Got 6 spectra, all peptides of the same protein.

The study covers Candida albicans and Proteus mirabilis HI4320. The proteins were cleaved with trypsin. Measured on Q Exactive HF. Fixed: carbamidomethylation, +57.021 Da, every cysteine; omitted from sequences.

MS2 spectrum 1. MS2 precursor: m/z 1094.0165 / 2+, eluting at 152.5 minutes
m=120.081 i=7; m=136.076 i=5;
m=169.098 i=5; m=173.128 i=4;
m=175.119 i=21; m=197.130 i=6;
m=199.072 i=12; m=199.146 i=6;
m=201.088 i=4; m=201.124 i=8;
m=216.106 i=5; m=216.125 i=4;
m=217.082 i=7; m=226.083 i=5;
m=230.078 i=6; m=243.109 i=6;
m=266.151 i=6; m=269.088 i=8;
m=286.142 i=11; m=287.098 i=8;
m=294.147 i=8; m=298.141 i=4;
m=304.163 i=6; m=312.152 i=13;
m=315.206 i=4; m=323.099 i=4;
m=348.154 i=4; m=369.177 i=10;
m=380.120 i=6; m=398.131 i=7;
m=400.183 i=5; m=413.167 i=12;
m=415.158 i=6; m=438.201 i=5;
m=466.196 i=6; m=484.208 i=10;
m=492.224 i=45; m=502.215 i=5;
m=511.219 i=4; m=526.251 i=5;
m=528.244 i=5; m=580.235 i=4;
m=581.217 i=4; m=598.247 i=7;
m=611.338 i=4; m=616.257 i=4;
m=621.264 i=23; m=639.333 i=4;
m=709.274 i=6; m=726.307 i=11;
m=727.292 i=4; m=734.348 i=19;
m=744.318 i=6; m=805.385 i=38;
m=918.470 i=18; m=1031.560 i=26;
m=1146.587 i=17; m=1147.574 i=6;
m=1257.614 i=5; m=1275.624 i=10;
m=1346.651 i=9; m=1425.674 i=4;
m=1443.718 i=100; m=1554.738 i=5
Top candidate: ESLGDNQPAEDLLALEGMER
Estimated probability: 0.99
Peak identities: 175.119 is y1, 304.163 is y2, 492.224 is y4, 621.264 is y5, 734.348 is y6, 805.385 is y7, 918.470 is y8, 1031.560 is y9, 1146.587 is y10, 1275.624 is y11, 1346.651 is y12, 1443.718 is y13, 217.082 is b2, 502.215 is b5, 616.257 is b6, 744.318 is b7, 1257.614 is y11-H2O, 1554.738 is y14-NH3, 199.072 is b2-H2O, 312.152 is b3-H2O, 369.177 is b4-H2O, 484.208 is b5-H2O, 598.247 is b6-H2O, 726.307 is b7-H2O, 727.292 is b7-NH3, 169.098 is PA internal, 173.128 is SL-CO internal, 201.088 is AE internal, 201.124 is SL internal, 230.078 is DN internal, 243.109 is NQ internal, 286.142 is LGD internal, 287.098 is GDN internal, 298.141 is PAE internal, 400.183 is LGDN internal, 413.167 is PAED internal, 415.158 is GDNQ internal, 526.251 is PAEDL internal, 639.333 is PAEDLL internal

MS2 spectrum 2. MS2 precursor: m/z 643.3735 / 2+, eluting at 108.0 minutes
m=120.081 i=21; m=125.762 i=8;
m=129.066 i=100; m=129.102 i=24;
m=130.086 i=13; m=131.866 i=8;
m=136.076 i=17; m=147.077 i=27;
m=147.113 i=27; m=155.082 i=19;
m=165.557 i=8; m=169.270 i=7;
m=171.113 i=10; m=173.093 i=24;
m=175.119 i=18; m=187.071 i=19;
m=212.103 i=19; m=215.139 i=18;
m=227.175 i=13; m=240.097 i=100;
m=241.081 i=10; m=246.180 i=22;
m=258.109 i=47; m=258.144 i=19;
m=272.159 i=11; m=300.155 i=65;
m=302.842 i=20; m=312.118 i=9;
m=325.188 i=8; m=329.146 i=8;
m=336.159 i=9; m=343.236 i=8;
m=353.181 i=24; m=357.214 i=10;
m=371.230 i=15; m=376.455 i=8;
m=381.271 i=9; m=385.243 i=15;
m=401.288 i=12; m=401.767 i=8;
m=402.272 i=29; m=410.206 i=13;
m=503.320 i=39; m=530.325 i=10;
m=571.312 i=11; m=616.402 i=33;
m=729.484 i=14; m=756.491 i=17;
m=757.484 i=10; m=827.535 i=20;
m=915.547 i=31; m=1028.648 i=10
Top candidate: EQLGEIITGVVK
Estimated probability: 0.99
Peak identities: 147.113 is y1, 246.180 is y2, 402.272 is y4, 503.320 is y5, 616.402 is y6, 729.484 is y7, 915.547 is y9, 1028.648 is y10, 258.109 is b2, 129.102 is y1-H2O, 130.086 is y1-NH3, 385.243 is y4-NH3, 240.097 is b2-H2O, 241.081 is b2-NH3, 353.181 is b3-H2O, 410.206 is b4-H2O, 258.144 is TGV internal, 272.159 is ITG internal, 300.155 is LGE internal, 357.214 is TGVV internal, 371.230 is ITGV internal

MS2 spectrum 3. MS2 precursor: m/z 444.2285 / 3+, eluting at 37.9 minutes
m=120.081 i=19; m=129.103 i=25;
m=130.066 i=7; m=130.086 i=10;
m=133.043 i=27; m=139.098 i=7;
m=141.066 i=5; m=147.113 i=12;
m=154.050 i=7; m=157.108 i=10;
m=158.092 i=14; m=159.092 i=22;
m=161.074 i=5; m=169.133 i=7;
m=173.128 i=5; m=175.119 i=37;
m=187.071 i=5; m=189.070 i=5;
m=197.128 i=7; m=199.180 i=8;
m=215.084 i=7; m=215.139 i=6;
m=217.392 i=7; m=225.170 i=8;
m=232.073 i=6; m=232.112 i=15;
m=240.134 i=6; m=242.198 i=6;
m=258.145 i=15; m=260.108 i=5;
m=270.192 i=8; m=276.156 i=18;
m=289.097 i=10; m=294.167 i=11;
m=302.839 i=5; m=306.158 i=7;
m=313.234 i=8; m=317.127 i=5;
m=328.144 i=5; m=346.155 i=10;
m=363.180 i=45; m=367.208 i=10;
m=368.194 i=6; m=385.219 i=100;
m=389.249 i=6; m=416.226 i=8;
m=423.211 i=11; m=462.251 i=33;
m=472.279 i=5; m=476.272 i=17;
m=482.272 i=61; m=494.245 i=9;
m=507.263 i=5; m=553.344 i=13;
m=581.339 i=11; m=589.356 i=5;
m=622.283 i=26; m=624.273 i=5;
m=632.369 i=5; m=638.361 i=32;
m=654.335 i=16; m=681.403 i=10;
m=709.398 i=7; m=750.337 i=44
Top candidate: RIDPVGACVGMR
Estimated probability: 0.99
Peak identities: 175.119 is y1, 306.158 is y2, 363.180 is y3, 462.251 is y4, 622.283 is y5, 750.337 is y7, 270.192 is b2, 385.219 is b3, 482.272 is b4, 581.339 is b5, 638.361 is b6, 709.398 is b7, 157.108 is y1-H2O, 158.092 is y1-NH3, 346.155 is y3-NH3, 367.208 is b3-H2O, 368.194 is b3-NH3, 242.198 is a2, 553.344 is a5, 681.403 is a7, 161.074 is GM-CO internal, 169.133 is PV-CO internal, 189.070 is GM internal, 197.128 is PV internal, 232.073 is AC internal, 232.112 is CV-CO internal, 260.108 is CV internal, 289.097 is GAC internal, 317.127 is CVG internal, 133.043 is Imm-C(cam)

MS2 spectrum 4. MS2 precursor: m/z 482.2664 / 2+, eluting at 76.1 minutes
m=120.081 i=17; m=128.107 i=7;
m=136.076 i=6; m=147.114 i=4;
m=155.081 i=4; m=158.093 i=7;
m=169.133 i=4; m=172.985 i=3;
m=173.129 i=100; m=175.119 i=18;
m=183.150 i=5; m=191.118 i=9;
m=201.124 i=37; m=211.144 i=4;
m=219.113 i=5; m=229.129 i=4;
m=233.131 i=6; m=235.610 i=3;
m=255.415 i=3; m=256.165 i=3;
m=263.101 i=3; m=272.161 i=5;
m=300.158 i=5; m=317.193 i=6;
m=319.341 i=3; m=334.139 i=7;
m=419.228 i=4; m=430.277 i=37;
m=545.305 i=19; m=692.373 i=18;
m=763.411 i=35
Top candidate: SLAFDLAAR
Estimated probability: 0.99
Peak identities: 175.119 is y1, 317.193 is y3, 430.277 is y4, 545.305 is y5, 692.373 is y6, 763.411 is y7, 201.124 is b2, 272.161 is b3, 419.228 is b4, 158.093 is y1-NH3, 229.129 is y2-NH3, 173.129 is a2, 191.118 is AF-CO internal, 219.113 is AF internal, 256.165 is LAA internal, 263.101 is FD internal, 300.158 is DLA internal, 334.139 is AFD internal, 120.081 is Imm-F

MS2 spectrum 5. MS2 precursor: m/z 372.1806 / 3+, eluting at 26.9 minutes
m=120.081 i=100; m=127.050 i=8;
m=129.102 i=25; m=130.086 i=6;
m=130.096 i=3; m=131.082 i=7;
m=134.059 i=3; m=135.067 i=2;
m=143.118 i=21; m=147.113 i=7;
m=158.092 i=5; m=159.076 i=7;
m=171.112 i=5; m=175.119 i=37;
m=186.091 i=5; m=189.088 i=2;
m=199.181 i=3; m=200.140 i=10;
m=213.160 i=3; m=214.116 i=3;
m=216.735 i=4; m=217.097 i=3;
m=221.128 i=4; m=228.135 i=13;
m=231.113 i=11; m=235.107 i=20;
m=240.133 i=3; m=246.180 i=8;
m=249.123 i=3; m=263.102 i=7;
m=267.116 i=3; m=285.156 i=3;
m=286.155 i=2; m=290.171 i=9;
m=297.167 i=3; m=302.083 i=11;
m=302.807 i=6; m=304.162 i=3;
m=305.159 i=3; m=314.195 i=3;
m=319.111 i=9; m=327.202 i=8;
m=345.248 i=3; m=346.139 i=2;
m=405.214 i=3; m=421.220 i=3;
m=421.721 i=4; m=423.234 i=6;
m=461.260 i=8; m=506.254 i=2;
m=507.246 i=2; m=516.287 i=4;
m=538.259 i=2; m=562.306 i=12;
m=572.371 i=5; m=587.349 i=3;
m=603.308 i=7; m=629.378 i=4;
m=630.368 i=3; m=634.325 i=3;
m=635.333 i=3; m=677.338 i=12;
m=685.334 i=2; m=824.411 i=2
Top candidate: TGDFDTFRR
Estimated probability: 0.98
Peak identities: 175.119 is y1, 290.171 is y4²⁺, 421.220 is y6²⁺, 507.246 is y8²⁺, 159.076 is b2, 158.092 is y1-NH3, 314.195 is y2-NH3, 461.260 is y3-NH3, 562.306 is y4-NH3, 677.338 is y5-NH3, 824.411 is y6-NH3, 131.082 is a2, 221.128 is TF-CO internal, 231.113 is TF-H2O internal, 235.107 is DF-CO internal, 249.123 is TF internal, 263.102 is DF internal, 120.081 is Imm-F

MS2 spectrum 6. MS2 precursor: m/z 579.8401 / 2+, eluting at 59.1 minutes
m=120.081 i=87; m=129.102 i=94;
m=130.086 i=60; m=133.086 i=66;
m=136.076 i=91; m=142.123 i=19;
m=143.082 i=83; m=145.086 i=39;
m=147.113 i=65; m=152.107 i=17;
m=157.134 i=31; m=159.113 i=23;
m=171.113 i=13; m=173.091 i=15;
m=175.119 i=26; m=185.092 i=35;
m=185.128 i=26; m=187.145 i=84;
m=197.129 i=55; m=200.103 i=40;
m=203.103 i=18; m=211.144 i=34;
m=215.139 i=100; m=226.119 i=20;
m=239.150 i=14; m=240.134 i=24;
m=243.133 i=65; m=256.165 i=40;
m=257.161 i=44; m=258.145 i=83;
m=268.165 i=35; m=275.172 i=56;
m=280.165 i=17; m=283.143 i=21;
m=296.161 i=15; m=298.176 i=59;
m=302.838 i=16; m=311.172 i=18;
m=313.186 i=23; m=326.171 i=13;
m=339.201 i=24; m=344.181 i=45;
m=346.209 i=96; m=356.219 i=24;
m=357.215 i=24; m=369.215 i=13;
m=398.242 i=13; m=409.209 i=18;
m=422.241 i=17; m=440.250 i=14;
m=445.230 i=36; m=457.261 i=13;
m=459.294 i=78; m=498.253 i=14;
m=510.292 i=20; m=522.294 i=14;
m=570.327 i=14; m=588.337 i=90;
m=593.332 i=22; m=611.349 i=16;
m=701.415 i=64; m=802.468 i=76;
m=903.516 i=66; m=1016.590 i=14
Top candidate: AALTTIELAQK
Estimated probability: 0.99
Peak identities: 147.113 is y1, 275.172 is y2, 346.209 is y3, 459.294 is y4, 588.337 is y5, 701.415 is y6, 802.468 is y7, 903.516 is y8, 143.082 is b2, 256.165 is b3, 357.215 is b4, 129.102 is y1-H2O, 130.086 is y1-NH3, 257.161 is y2-H2O, 258.145 is y2-NH3, 570.327 is y5-H2O, 339.201 is b4-H2O, 440.250 is b5-H2O, 313.186 is LAQ internal, 326.171 is TIE-H2O internal, 344.181 is TIE internal, 356.219 is IEL internal, 445.230 is TTIE internal

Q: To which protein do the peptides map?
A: Transcription termination/antitermination protein NusA (nusA, B4F2B8, Proteus mirabilis).

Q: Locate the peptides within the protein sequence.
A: TGDFDTFRR (53-61), EQLGEIITGVVK (132-143), RIDPVGACVGMR (244-255), AALTTIELAQK (419-429), ESLGDNQPAEDLLALEGMER (430-449), SLAFDLAAR (450-458).

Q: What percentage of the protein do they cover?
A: 73 of 502 residues; coverage 15%.